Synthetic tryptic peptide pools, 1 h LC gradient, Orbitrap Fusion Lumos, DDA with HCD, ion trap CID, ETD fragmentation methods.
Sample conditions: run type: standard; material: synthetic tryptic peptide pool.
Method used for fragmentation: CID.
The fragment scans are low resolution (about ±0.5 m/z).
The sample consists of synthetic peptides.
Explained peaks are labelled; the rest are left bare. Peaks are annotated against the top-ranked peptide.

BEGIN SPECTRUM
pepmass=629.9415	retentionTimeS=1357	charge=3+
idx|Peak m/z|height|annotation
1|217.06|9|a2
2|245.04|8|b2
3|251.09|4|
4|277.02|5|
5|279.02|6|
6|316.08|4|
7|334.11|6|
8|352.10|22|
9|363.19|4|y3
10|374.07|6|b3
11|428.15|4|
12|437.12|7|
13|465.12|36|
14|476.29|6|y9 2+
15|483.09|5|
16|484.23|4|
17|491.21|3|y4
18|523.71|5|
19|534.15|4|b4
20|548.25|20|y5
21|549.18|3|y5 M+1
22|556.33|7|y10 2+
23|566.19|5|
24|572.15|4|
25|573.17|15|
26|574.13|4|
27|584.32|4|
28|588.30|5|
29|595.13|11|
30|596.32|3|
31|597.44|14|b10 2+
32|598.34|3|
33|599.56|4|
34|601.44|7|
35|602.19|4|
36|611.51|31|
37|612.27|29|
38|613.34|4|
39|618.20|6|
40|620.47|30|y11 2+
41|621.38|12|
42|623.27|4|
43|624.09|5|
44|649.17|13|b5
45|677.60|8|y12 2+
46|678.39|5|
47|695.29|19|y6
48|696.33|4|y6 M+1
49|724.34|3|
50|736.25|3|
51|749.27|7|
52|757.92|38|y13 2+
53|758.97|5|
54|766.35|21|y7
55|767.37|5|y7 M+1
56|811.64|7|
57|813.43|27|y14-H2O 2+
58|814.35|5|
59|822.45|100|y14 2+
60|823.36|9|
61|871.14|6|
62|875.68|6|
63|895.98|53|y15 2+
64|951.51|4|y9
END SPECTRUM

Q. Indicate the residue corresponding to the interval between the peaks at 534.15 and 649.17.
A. Measured gap 115.02 versus residue mass 115.03: a match to aspartate (D).

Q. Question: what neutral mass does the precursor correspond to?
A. 1886.803 Da, which is the difference m/z − 1.00728 multiplied by 3.

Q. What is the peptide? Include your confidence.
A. PFEC[Carbamidomethyl]DQC[Carbamidomethyl]GKAFGQSTR
How sure: 0.90
Also possible: PFEC[Carbamidomethyl]NEC[Carbamidomethyl]GKAFSQRAS (prob. 0.10)

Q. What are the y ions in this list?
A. y3, y4, y5, y6, y7, y9, y10, y11, y12, y13, y14 and y15.

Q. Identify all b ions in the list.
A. b2, b3, b4, b5 and b10.

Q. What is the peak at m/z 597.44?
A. m/z 597.44 is due to b10 2+, that is, the first 10 residues (PFECDQCGKA), charge 2+.